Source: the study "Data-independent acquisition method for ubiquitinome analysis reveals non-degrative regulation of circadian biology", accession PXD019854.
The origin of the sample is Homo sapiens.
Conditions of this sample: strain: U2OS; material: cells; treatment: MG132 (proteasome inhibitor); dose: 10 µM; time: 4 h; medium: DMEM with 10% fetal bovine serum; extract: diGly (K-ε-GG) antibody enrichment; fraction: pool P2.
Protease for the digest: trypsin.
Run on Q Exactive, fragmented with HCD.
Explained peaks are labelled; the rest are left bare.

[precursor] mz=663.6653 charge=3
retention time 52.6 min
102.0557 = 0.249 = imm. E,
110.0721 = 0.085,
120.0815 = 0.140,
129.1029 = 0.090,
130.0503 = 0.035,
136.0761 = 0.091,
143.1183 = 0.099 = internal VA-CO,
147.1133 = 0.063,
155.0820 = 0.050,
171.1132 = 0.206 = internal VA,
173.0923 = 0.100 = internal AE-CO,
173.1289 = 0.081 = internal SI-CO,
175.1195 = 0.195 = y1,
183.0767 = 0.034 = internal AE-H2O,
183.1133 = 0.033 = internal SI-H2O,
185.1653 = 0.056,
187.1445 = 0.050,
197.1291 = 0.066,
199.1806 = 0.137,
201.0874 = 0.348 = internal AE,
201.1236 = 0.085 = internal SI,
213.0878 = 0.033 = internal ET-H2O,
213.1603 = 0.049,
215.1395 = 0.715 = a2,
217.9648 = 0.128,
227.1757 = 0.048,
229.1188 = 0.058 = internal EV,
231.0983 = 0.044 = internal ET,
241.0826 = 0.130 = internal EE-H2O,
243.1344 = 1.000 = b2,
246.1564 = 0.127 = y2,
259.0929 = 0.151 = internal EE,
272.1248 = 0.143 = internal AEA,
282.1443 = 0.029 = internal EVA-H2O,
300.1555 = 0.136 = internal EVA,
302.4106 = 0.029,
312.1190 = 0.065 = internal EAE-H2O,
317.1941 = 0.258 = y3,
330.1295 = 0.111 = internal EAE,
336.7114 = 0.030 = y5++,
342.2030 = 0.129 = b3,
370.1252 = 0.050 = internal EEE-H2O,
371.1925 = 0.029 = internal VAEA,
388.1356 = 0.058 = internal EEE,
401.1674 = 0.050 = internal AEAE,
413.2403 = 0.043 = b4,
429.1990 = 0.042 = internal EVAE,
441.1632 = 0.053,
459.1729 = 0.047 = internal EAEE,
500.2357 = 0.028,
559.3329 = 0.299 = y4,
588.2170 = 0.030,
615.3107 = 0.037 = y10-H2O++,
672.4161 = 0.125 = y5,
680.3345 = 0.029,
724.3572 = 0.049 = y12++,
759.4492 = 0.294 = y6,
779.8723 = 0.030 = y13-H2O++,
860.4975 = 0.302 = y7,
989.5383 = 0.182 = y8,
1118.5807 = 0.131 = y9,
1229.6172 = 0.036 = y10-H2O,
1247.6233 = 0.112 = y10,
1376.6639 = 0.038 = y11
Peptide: LEVAEAEEEETSIK(gg)AAR, confident
Modifications: a diglycine remnant of ubiquitin on K14
Theoretical neutral mass: 1987.9698 Da
Error: +2.1 ppm
Explained intensity: 84%
Source protein: WD repeat-containing protein 46 (WDR46, O15213)
Residues: 132-148
Measured neutral mass: 1987.974 Da
Residues the ladder does not order: L1-E2